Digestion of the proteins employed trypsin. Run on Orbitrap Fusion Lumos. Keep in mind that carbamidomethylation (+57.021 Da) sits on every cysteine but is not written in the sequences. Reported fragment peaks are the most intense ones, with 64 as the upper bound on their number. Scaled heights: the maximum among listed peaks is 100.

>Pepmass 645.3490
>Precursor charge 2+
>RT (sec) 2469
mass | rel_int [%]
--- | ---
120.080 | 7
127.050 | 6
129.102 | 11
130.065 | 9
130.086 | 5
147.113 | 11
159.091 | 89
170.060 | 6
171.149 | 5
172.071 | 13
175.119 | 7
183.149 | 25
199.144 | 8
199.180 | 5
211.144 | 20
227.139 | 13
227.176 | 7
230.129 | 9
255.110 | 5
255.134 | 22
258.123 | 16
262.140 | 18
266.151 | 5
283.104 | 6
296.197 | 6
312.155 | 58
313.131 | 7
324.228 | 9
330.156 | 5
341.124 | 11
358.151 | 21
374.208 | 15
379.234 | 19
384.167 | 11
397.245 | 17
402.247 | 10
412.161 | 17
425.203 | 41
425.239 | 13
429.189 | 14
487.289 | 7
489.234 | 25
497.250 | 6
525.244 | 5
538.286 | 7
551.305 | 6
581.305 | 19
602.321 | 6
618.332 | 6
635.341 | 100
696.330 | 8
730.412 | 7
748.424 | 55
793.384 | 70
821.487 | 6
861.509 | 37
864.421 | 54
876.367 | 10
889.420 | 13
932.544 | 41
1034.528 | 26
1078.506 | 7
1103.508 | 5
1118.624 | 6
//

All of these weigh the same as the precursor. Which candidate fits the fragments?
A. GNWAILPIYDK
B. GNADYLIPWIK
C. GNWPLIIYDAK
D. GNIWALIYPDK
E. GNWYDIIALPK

Option: A; peptide: GNWAILPIYDK.

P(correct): 99%
Ions assigned: 129.102 is y1-H2O, 130.086 is y1-NH3, 147.113 is y1, 159.091 is W immonium, 172.071 is b2, 183.149 is int LP-CO, 199.180 is int IL-CO, 211.144 is int LP, 227.176 is int IL, 230.129 is int WA-CO, 258.123 is int WA, 262.140 is y2, 324.228 is int ILP, 330.156 is a3, 341.124 is b3-NH3, 358.151 is b3, 374.208 is int PIY, 412.161 is b4-NH3, 425.203 is y3, 429.189 is b4, 487.289 is int LPIY, 489.234 is int PIYD, 525.244 is b5-NH3, 538.286 is y4, 551.305 is y9-NH3++, 635.341 is y5, 730.412 is y6-H2O, 748.424 is y6, 861.509 is y7, 932.544 is y8, 1118.624 is y9